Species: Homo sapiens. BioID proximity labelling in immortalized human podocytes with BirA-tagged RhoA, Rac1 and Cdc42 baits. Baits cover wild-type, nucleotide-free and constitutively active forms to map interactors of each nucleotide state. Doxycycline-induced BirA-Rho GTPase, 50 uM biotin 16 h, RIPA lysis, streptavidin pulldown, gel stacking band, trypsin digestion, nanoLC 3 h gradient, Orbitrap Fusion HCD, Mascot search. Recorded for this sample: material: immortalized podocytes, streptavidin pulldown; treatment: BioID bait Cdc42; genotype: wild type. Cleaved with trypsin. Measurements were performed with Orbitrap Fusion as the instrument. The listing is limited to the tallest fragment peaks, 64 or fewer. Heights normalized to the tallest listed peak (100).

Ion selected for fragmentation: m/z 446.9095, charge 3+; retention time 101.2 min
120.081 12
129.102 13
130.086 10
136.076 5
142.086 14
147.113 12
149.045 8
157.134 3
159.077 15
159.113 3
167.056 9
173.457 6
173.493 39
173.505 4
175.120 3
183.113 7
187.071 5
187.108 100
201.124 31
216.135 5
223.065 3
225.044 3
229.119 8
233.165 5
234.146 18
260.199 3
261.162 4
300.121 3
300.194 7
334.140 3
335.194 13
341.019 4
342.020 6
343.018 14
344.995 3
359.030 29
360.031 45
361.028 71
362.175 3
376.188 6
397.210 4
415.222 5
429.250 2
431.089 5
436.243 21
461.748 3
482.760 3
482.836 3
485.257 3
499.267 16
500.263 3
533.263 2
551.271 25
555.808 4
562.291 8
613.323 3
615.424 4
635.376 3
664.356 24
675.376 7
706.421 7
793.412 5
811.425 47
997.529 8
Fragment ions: 811.425 (y(7)), 201.124 (a(2)), 551.271 (y(5)), 664.356 (y(6)), 436.243 (y(4)), 234.146 (y(2)), 499.267 (y(8)^2), 335.194 (y(3)), 129.102 (y(1)-H2O), 120.081 (imm. F), 147.113 (y(1)), 130.086 (y(1)-NH3), 562.291 (internal DLK[Carboxymethyl]F), 229.119 (b(2)), 997.529 (y(8)), 675.376 (b(5)), 376.188 (internal FID), 415.222 (internal DLK[Carboxymethyl]), 793.412 (y(7)-H2O), 216.135 (y(2)-H2O), 397.210 (y(7)-H2O^2), 555.808 (y(9)^2), 613.323 (y(10)^2), 533.263 (y(5)-H2O)
Candidate: IDLK[Carboxymethyl]FIDTTSK (moderate, 75%)
Observed mass: 1337.707 Da